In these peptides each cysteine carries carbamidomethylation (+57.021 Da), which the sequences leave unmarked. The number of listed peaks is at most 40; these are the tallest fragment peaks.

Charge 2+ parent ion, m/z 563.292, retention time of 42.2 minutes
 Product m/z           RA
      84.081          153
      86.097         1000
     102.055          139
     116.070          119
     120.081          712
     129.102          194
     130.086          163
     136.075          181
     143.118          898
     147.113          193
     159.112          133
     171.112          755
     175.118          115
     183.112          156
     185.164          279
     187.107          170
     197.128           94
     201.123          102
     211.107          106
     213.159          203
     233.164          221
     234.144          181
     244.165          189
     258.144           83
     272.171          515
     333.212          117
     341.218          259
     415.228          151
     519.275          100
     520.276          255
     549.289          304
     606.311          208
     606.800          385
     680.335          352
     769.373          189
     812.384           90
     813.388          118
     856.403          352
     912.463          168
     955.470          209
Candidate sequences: {"AVVSYSADVSK": "secure"}
Mods: none
Formula: C49H80N12O18
Calculated mass: 1124.5714 Da
Explained intensity: 40%
Cleavages seen: 8 of 10
From protein: Pyrroline-5-carboxylate reductase (PRO3, P32263)
Position in protein: 146-156
Neutral mass: 1124.569 Da
Specificity: one end was not made by the enzyme
Order not fixed by the main ion series: A1-V2, A7-D8
Ion assignments: 147.113 y1, 234.144 y2, 333.212 y3, 519.275 y5, 606.311 y6, 769.373 y7, 856.403 y8, 955.470 y9, 171.112 b2, 520.276 b5, 129.102 y1-H2O, 130.086 y1-NH3, 143.118 a2, 84.081 K-NH3 immonium, 136.075 Y immonium

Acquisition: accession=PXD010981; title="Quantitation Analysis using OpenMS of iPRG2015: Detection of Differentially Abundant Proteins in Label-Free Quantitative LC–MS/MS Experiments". The sample was prepared from Saccharomyces cerevisiae. Experimental condition: strain: S288c (ATCC 204508); material: tryptic digest of whole cells with spiked-in protein digests; spike-in mixture: sample 1. The proteins had been digested by trypsin. Spectra were acquired by HCD fragmentation; the instrument was Q Exactive.